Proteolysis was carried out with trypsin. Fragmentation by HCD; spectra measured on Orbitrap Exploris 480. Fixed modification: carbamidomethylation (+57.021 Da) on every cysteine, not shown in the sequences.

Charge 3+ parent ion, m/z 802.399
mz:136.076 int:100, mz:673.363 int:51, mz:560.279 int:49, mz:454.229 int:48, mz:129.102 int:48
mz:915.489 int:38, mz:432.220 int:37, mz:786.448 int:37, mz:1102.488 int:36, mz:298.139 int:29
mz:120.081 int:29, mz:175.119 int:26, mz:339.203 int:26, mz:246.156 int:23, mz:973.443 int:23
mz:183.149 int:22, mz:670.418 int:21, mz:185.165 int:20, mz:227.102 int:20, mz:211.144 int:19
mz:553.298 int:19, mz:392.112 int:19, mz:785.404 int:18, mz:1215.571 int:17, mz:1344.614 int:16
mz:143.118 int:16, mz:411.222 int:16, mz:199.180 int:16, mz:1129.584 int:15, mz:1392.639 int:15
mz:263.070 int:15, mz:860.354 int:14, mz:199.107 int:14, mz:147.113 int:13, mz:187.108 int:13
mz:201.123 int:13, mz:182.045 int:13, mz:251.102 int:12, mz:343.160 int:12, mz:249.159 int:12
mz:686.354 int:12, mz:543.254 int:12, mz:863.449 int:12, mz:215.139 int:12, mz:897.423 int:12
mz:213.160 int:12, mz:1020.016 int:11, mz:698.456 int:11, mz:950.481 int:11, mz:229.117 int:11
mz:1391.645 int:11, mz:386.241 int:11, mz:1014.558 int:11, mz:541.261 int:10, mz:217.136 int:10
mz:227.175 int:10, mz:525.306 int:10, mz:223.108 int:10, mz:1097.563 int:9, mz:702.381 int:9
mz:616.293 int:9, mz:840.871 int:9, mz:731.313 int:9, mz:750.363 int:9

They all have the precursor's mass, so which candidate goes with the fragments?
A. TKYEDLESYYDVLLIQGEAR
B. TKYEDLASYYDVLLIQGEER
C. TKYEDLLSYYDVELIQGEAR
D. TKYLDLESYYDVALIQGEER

Option C. Ion types: b and y; matched: 7 for A, 2 for B, 13 for C and 7 for D.

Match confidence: 99%
Ions assigned: Y immonium 136.08, y1 175.12, y2 246.16, y4 432.22, y5-NH3 543.25, y5 560.28, y6 673.36, b6 750.36, y7 786.45, b7 863.45, y8 915.49, b8 950.48, y9 1014.56, y10 1129.58, b11 1391.65, b11 13C 1392.64